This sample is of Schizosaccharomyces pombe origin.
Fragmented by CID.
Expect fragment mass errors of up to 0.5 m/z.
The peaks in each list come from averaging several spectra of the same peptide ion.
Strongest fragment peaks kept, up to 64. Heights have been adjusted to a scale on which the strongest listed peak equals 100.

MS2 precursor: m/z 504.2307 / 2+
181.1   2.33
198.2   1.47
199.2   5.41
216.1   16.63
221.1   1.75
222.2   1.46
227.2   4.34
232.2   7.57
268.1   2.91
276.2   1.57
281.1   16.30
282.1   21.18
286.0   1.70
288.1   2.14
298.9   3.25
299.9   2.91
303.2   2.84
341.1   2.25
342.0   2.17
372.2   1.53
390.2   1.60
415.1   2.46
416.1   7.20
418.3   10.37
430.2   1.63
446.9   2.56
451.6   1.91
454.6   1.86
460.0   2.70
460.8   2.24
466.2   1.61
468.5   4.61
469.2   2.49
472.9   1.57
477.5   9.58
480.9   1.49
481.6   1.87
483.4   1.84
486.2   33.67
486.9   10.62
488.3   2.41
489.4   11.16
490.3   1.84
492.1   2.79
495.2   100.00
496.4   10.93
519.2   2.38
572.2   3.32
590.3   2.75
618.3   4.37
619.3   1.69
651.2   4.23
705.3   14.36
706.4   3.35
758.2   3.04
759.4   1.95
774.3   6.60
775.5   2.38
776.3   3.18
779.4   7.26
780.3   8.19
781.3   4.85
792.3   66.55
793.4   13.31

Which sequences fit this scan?
SQSSEAWGR
Est. probability: 0.99
Lower-ranked matches: none in contention

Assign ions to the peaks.
495.2 [prec-H2O(2+)] | 792.3 [y7] | 216.1 [b2] | 705.3 [y6] | 793.4 [y7+i] | 489.4 [y4] | 418.3 [y3] | 232.2 [y2] | 774.3 [y7-H2O] | 199.2 [b2-NH3] | 618.3 [y5] | 706.4 [y6+i] | 572.2 [b6-H2O] | 776.3 [b7] | 303.2 [b3] | 590.3 [b6] | 519.2 [b5] | 490.3 [y4+i] | 619.3 [y5+i]